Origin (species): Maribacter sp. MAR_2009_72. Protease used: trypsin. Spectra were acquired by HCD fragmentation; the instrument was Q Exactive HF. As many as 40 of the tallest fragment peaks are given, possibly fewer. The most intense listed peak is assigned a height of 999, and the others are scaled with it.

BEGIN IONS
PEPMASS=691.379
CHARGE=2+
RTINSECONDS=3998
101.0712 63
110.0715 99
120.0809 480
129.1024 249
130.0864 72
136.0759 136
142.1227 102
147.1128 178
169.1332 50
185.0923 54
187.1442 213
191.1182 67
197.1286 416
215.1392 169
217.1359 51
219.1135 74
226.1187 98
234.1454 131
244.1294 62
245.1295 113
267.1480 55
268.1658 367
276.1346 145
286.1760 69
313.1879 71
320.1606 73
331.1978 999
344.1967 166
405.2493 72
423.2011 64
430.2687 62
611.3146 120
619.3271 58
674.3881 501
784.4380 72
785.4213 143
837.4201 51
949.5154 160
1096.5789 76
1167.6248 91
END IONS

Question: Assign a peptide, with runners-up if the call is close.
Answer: LTAFFQPFVPSK
Probability: 99%

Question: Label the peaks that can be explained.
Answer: immonium Q at 101.0712 | immonium F at 120.0809 | y1-H2O+ at 129.1024 | y1-NH3+ at 130.0864 | y1+ at 147.1128 | int. PS at 185.0923 | a2+ at 187.1442 | int. AF-CO at 191.1182 | b2-H2O+ at 197.1286 | b2+ at 215.1392 | int. PF-CO at 217.1359 | int. AF at 219.1135 | int. QP at 226.1187 | y2+ at 234.1454 | int. PF at 245.1295 | b3-H2O+ at 268.1658 | int. FQ at 276.1346 | b3+ at 286.1760 | y3-H2O+ at 313.1879 | int. TAF at 320.1606 | y3+ at 331.1978 | int. PFV at 344.1967 | int. FFQ at 423.2011 | y4+ at 430.2687 | y6+ at 674.3881 | y7-H2O+ at 784.4380 | y7-NH3+ at 785.4213 | y8+ at 949.5154 | y9+ at 1096.5789 | y10+ at 1167.6248

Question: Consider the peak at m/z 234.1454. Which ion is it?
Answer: For m/z 234.1454, the assignment is y2+: the last 2 residues (SK), charge 1+.

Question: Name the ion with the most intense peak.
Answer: The identity of the m/z 331.1978 peak is y3+: the last 3 residues (PSK), charge 1+.

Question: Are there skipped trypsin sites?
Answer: It has none.

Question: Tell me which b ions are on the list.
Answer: b2 and b3.